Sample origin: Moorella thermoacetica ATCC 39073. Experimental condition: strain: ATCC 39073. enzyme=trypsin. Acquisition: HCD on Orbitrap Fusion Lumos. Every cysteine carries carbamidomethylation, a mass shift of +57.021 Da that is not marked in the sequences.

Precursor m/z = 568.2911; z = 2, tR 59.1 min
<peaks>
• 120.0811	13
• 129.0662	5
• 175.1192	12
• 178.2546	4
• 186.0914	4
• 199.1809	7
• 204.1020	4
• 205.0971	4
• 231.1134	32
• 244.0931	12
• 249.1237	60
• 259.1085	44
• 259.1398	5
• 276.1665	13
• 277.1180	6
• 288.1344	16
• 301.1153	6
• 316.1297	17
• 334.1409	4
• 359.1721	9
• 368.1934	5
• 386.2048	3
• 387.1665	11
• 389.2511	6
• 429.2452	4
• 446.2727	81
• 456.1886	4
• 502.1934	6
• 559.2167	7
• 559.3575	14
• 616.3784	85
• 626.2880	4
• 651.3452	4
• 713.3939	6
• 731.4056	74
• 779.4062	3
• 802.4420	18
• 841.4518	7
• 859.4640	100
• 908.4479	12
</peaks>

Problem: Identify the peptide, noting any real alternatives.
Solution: EFGADGIGLTR
Confidence in the match: confident, 99%

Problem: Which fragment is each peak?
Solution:
- 175.1192: y1
- 276.1665: y2
- 389.2511: y3
- 446.2727: y4
- 559.3575: y5
- 616.3784: y6
- 731.4056: y7
- 802.4420: y8
- 859.4640: y9
- 277.1180: b2
- 334.1409: b3
- 259.1398: y2-NH3
- 429.2452: y4-NH3
- 713.3939: y7-H2O
- 841.4518: y9-H2O
- 259.1085: b2-H2O
- 316.1297: b3-H2O
- 387.1665: b4-H2O
- 502.1934: b5-H2O
- 559.2167: b6-H2O
- 249.1237: a2
- 129.0662: int GA
- 205.0971: int FG
- 244.0931: int GAD
- 301.1153: int GADG
- 120.0811: immonium F

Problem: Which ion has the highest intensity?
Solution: For m/z 859.4640, the assignment is y9: the last 9 residues (GADGIGLTR), charge 1+.

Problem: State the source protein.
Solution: Pyruvate, phosphate dikinase (Moth_0607, Q2RKV2), residues 550 to 560 (other genes whose proteins hold it: 1).